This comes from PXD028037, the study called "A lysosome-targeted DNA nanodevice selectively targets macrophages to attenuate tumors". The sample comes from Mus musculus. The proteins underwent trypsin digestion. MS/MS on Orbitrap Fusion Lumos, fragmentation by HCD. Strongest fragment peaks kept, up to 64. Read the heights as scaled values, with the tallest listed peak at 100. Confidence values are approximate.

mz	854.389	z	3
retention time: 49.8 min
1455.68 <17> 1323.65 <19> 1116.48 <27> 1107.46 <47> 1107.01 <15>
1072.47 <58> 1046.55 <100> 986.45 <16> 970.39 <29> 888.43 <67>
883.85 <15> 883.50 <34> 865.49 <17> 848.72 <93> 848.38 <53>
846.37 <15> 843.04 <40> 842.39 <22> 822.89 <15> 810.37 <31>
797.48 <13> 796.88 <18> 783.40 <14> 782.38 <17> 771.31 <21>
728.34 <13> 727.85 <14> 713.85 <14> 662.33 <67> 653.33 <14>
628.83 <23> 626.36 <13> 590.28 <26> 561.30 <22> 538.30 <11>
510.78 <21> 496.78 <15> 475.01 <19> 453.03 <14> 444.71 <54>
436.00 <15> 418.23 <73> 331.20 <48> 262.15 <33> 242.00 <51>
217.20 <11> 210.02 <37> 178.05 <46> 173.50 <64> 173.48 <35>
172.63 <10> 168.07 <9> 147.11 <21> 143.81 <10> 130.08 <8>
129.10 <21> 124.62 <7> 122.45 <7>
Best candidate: AVGRLEAVSHTSDMHC[Carbamidomethyl]GYGDSPSK, very strong
Modified residues: carbamidomethylation on C16
Chemical formula: C105H165N33O38S2
Theoretical neutral mass: 2560.1435 Da
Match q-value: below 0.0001
Measured neutral mass: 2560.145 Da
Stretches of unproven order: A1-E6, A7-S9, S12-D13, G17-Y18, G19-D20, P22-S23
Interpreted peaks:
129.10  y1-H2O
147.11  y1
331.20  y3
418.23  y4
510.78  b10^2
561.30  b11^2
590.28  y6
626.36  b6
653.33  b13-H2O^2
662.33  b13^2
727.85  b14^2
771.31  y14^2
810.37  y8
848.38  prec-H2O^3
848.72  prec-NH3^3
865.49  b9-H2O
883.50  b9
970.39  y9
986.45  b18^2
1072.47  b20^2
1107.46  y10
1323.65  b13